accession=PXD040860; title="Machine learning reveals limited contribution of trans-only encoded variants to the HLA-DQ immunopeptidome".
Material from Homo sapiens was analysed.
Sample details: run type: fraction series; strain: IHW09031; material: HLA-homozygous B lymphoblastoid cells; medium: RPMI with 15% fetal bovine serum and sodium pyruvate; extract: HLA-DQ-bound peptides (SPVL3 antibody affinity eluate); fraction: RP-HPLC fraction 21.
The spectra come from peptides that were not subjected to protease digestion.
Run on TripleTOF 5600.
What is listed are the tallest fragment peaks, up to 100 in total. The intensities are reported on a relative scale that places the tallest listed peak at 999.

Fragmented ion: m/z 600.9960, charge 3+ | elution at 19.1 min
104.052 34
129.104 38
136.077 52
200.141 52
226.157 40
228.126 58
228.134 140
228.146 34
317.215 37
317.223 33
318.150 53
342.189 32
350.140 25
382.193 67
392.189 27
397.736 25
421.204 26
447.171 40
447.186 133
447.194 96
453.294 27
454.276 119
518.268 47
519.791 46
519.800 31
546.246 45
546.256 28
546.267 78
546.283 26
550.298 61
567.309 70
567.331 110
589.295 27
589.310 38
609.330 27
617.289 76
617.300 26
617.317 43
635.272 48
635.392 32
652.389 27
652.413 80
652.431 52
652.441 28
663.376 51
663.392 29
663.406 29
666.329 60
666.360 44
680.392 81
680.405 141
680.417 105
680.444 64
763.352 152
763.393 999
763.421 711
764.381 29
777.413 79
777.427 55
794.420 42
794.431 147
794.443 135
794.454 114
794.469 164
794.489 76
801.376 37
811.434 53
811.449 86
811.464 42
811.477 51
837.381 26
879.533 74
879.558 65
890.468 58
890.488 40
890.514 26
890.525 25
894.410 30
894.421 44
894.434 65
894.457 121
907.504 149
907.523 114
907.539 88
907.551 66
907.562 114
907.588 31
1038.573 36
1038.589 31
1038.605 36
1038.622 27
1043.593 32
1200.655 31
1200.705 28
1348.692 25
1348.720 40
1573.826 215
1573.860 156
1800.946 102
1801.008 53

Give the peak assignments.
y3 +VAK	317.22
y5 +YE	609.33
y6 +G	666.36
y7 +P	763.39
y7²⁺	382.19
y8 +M	894.43
y12	1348.69
y14 +PK	1573.83
b2 +IN	228.13
b4 +PK	453.29
b6 +IN	680.41
b7 +N	794.45
b7²⁺	397.74
b8 +L	907.54
b8²⁺	454.28
b9 +M	1038.57
b9²⁺	519.79
y1-H2O	129.10
y12-NH3²⁺	666.33
b6-NH3	663.38
b7-NH3	777.43
b8-NH3	890.51
a2	200.14
a6	652.41
a8	879.53
precursor	1800.95
internal PGY	318.15
internal LMP	342.19
internal GYE	350.14
internal PGYE	447.19
internal PGYEV	546.26
internal PKINN	567.33
internal PGYEVA	617.29
imm. M	104.05
imm. Y	136.08

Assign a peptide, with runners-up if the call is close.
  INPKINNLMPGYEVAK (secure)

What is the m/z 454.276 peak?
m/z 454.276 is labelled b8²⁺, which refers to the first 8 residues (INPKINNL), charge 2+.

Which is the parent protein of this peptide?
Ceramide glucosyltransferase (UGCG, Q16739), residues 121 to 136.